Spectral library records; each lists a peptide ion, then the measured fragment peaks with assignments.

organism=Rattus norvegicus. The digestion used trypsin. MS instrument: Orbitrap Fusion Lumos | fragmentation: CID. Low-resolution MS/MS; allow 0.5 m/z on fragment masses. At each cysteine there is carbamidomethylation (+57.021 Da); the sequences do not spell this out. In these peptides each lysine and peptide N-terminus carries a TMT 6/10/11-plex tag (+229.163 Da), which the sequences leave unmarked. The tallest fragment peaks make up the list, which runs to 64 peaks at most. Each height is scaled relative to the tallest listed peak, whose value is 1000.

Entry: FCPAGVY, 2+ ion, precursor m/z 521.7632
165.06 -- 20
182.12 -- 98 y1
230.16 -- 10
232.17 -- 56
233.15 -- 13
281.12 -- 20
288.21 -- 39
338.18 -- 11
343.23 -- 11
364.86 -- 12
376.28 -- 24
377.21 -- 15
381.60 -- 61
399.74 -- 74
407.39 -- 11
417.31 -- 146
418.23 -- 10
431.20 -- 1000
431.91 -- 21
448.74 -- 28
450.40 -- 15
456.28 -- 270
457.48 -- 12
463.38 -- 11
464.53 -- 15
466.53 -- 34
472.02 -- 15
473.39 -- 11
474.43 -- 27
489.35 -- 12
492.26 -- 10
493.26 -- 52
500.67 -- 20
501.45 -- 17
503.57 -- 15
504.66 -- 24
506.23 -- 40 y5
507.56 -- 33
509.68 -- 29
510.93 -- 12
512.68 -- 122 prec-H2O^2+
513.32 -- 17
514.39 -- 13
515.61 -- 63
537.19 -- 24 b2
581.31 -- 16
582.23 -- 12
586.17 -- 11
594.07 -- 26
594.74 -- 11
638.52 -- 125
648.38 -- 18
649.74 -- 21
699.45 -- 52
700.34 -- 12
705.42 -- 44 b4
762.36 -- 214 b5
798.36 -- 30
809.36 -- 11
810.38 -- 63
811.44 -- 63
861.45 -- 435 b6
862.50 -- 17 b6 iso1
884.46 -- 12
Match confidence: 98%

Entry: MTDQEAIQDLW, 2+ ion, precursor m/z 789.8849
244.10 -- 58
293.15 -- 15
311.08 -- 19
318.13 -- 16
357.20 -- 81
376.21 -- 15
428.13 -- 23
433.20 -- 24 y3
439.14 -- 16
453.25 -- 22
470.29 -- 16
509.75 -- 181
541.42 -- 19
543.25 -- 55 y4-H2O
555.37 -- 23
561.27 -- 145 y4
562.15 -- 15 y4 iso1
570.59 -- 28
573.83 -- 65
622.44 -- 57
630.51 -- 18
631.34 -- 915
634.77 -- 49
674.02 -- 112
679.03 -- 30
684.45 -- 19
687.27 -- 22 b4-H2O
687.88 -- 1000
688.90 -- 31
690.29 -- 14
695.20 -- 22
699.24 -- 264
704.23 -- 18
705.26 -- 29 b4
724.28 -- 55
725.24 -- 32
734.36 -- 17
745.38 -- 36 y6
748.33 -- 19
754.29 -- 14
771.62 -- 18
773.62 -- 20
777.59 -- 16
780.89 -- 115 prec-H2O^2+
834.38 -- 59 b5
854.52 -- 81
855.53 -- 60
874.36 -- 16
895.31 -- 15
905.44 -- 181 b6
1017.63 -- 18
1018.52 -- 625 b7
1019.33 -- 36 b7 iso1
1023.50 -- 18
1040.60 -- 37
1041.66 -- 37
1099.71 -- 14
1139.67 -- 55
1140.75 -- 91
1146.59 -- 103 b8
1261.67 -- 179 b9
1267.73 -- 28
1268.74 -- 33
1374.65 -- 35 b10
Match confidence: 99%

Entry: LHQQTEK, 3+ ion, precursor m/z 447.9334
230.18 -- 99
304.77 -- 96 b3^2+
313.33 -- 45
354.89 -- 68
358.81 -- 43
367.30 -- 34
368.71 -- 249 b4^2+
376.24 -- 208 y1
377.29 -- 55 y1 iso1
395.92 -- 29
402.27 -- 53
408.78 -- 53
410.03 -- 81
410.90 -- 83
411.63 -- 35
414.30 -- 93
415.20 -- 44
415.92 -- 831
419.37 -- 82 b5^2+
420.65 -- 32
422.08 -- 31
422.89 -- 139 y5-H2O^2+
424.01 -- 42
425.40 -- 72
426.43 -- 396
427.85 -- 84
430.26 -- 40
431.95 -- 149 y5^2+
432.88 -- 85
433.94 -- 113
436.35 -- 135
437.33 -- 35
438.32 -- 42
438.98 -- 106
442.04 -- 1000 prec-H2O^3+
443.24 -- 50
469.25 -- 47
475.16 -- 69
480.33 -- 192 b2
481.31 -- 36 b2 iso1
483.21 -- 39
483.86 -- 111 b6^2+
487.39 -- 38
492.13 -- 43
492.84 -- 51
498.96 -- 34
501.06 -- 29
505.32 -- 111 y2
539.17 -- 47
544.21 -- 57
545.00 -- 80
556.59 -- 81
583.59 -- 82
584.49 -- 48
585.17 -- 48
592.06 -- 765
593.05 -- 354
594.10 -- 150
594.81 -- 32
606.32 -- 208 y3
607.35 -- 40 y3 iso1
608.40 -- 62 b3
736.40 -- 29 b4
737.35 -- 30
Match confidence: 95%

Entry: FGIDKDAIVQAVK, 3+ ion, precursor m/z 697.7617
230.24 -- 68
376.26 -- 214 y1
377.22 -- 70
473.35 -- 46
475.35 -- 179 y2
510.52 -- 47 b5^2+
519.34 -- 94 a3
546.43 -- 229 y3
547.43 -- 75
567.99 -- 1000 b6^2+
568.99 -- 63
599.37 -- 219
603.46 -- 445 b7^2+
604.40 -- 48
636.99 -- 78
638.41 -- 43
645.85 -- 196
646.67 -- 67
655.24 -- 46
657.40 -- 78 y4-NH3
658.47 -- 56
659.81 -- 395 b8^2+
660.44 -- 414
662.29 -- 387 b4
663.30 -- 91 b4 iso1
666.03 -- 73
670.40 -- 173
672.03 -- 52
674.45 -- 225 y4
675.45 -- 68 y4 iso1
676.73 -- 112
680.39 -- 62
682.20 -- 65
684.70 -- 43
685.66 -- 114
687.01 -- 84
688.97 -- 70
692.23 -- 147
709.61 -- 357 b9^2+
710.53 -- 43
715.66 -- 599 y9^2+
718.24 -- 62
738.36 -- 75
751.57 -- 47
755.73 -- 38
762.05 -- 65
773.60 -- 763 y5 or b10^2+
774.44 -- 162
776.18 -- 38
785.93 -- 38
787.03 -- 57
805.22 -- 43
809.14 -- 359 b11^2+
809.89 -- 57
858.36 -- 337 y12^2+ or b12^2+
859.20 -- 145
886.55 -- 89 y6
931.64 -- 172
957.66 -- 307 y7
958.69 -- 229 y7 iso1
967.41 -- 831
968.26 -- 246
969.23 -- 176
1272.73 -- 37
Match confidence: 99%

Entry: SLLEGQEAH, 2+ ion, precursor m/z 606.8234
227.23 -- 50 y2
229.23 -- 61
230.26 -- 54
354.79 -- 51
369.06 -- 46
376.19 -- 70
419.40 -- 95
486.66 -- 48
487.40 -- 47
492.23 -- 68
492.86 -- 78
493.77 -- 58
498.15 -- 47
500.76 -- 61
513.18 -- 57
516.14 -- 71
517.05 -- 76
526.28 -- 48
529.21 -- 59
532.70 -- 59
540.34 -- 83
541.30 -- 132 y5
543.30 -- 78 b3
544.46 -- 87
552.97 -- 80
556.27 -- 66
557.26 -- 62
560.64 -- 63
566.99 -- 48
569.05 -- 82
571.08 -- 341
571.96 -- 69
575.02 -- 243
576.02 -- 104
577.22 -- 92
578.21 -- 79
580.38 -- 96
583.73 -- 77
584.58 -- 113
585.41 -- 74
586.35 -- 120
588.99 -- 327
590.29 -- 200
591.59 -- 118
592.91 -- 76
593.64 -- 64
594.56 -- 148
595.35 -- 53
597.04 -- 103
597.84 -- 1000 prec-H2O^2+
598.89 -- 52
600.76 -- 174
672.28 -- 199
721.84 -- 55
729.28 -- 62
745.45 -- 51
818.34 -- 48
857.43 -- 105 b6
982.43 -- 71
983.51 -- 155
984.49 -- 175
986.56 -- 274 b7
1054.66 -- 76
1057.61 -- 570 b8
Match confidence: 99%